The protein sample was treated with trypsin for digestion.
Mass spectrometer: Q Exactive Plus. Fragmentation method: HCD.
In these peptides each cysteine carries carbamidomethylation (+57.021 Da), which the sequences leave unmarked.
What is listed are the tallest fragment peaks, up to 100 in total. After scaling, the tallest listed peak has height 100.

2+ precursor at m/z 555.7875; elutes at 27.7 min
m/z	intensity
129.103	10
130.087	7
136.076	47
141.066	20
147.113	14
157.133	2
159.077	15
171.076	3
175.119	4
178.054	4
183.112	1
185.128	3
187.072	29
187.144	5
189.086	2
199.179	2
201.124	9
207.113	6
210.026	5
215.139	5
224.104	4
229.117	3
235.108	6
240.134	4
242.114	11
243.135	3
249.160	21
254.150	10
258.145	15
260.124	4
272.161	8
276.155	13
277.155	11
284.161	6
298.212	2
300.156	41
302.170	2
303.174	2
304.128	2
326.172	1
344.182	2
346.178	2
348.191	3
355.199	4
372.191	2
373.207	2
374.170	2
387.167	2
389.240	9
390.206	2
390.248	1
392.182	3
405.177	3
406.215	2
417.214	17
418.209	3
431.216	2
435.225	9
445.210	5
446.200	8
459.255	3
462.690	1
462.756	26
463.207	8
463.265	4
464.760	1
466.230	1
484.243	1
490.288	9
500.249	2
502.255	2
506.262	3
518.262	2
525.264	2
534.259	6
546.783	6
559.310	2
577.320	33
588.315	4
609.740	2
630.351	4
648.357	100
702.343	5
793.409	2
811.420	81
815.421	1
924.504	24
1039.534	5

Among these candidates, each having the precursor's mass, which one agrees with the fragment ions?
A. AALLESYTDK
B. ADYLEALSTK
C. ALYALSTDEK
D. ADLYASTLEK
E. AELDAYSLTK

D

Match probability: 99%
Explained peaks:
ion	m/z
y1-H2O	129.103
y1-NH3	130.087
Imm-Y	136.076
y1	147.113
a2	159.077
internal ST-H2O	171.076
b2	187.072
internal TL-CO	187.144
internal ST	189.086
internal DL-CO	201.124
internal YA-CO	207.113
internal TL	215.139
internal DL	229.117
internal YA	235.108
internal AST-H2O	242.114
internal LE	243.135
internal LY-CO	249.160
y2-H2O	258.145
internal AST	260.124
a3	272.161
y2	276.155
internal LY	277.155
internal STL-H2O	284.161
b3	300.156
internal STL	302.170
internal TLE-H2O	326.172
internal TLE	344.182
internal LYA	348.191
internal ASTL	373.207
y3	389.240
internal DLY	392.182
y7^2	406.215
internal STLE	431.216
internal LYAS	435.225
b4-H2O	445.210
y8^2	462.756
y4	490.288
a5	506.262
b5	534.259
precursor-H2O^2	546.783
y5-H2O	559.310
y5	577.320
y6-H2O	630.351
y6	648.357
y7-H2O	793.409
y7	811.420
y8	924.504
y9	1039.534